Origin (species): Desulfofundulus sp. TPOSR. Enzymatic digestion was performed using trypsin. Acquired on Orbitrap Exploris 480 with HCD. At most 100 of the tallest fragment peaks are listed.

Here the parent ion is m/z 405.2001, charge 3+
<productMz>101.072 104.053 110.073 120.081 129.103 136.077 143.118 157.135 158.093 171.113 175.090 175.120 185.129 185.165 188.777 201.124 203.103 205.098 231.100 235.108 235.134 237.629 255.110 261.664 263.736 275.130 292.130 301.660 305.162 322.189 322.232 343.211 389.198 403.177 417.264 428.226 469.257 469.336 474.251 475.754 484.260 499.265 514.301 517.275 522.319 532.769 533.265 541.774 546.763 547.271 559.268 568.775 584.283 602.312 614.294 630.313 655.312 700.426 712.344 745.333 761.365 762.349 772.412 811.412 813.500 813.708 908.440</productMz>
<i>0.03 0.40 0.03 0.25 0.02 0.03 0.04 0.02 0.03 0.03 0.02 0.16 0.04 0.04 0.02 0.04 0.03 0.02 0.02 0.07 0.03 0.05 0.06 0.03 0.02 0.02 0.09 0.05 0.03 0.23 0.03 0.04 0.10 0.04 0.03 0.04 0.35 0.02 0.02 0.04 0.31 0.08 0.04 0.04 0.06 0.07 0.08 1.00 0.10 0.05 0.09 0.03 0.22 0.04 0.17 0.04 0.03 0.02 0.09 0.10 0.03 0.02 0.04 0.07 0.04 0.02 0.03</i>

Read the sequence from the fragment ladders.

Charge 3+ and m/z 405.2001 put the neutral mass of the precursor at 1212.578 Da.

The y-ion series, read from the C-terminus, with a start of 19.018 (water plus a proton):
y1 175.120: +156.102 = R
y2 322.189: +147.069 = F
y3 469.257: +147.068 = F
y4 584.283: +115.026 = D
y? 712.344: +128.061 = a gap that may be Q, or A + G (this step gives no order)
y? 811.412: +99.068 = V
What is left from the last y ion to MH+: 402.17 = residues not identified by this step

Reading from the N-terminal end, the b series starts at a proton (1.007):
b? 403.177: +402.170 = residues not identified by this step
b? 559.268: +156.091 = a gap that may be R, or G + V (this step gives no order)
b? 745.333: +186.065 = a gap that may be W, or A + D, or E + G (this step gives no order)
Subtract the last b ion from the whole peptide (MH+, less water): 450.24 = residues not identified by this step

Between the cleavages of b 559.268 and y 712.344, by the precursor mass: 57.02 = G
Between the cleavages of b 559.268 and y 584.283, by the precursor mass: 71.04 = A

Together the steps give [402.170]VGADFFR, with each open stretch written as its mass.

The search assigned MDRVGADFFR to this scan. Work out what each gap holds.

402.170 = MDR (calculated 402.169)
Its calculated mass is 1212.571 Da, and the precursor gives 1212.578.

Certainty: secure
Annotation: 541.774 (y9++), 104.053 (immonium M), 469.257 (y3), 484.260 (y8++), 120.081 (immonium F), 322.189 (y2), 584.283 (y4), 175.120 (y1), 745.333 (b7), 712.344 (y6), 559.268 (b5), 533.265 (y9-NH3++), 811.412 (y7), 532.769 (y9-H2O++), 403.177 (b3), 428.226 (int(DRVG)), 305.162 (y2-NH3), 158.093 (y1-NH3), 235.134 (y3++)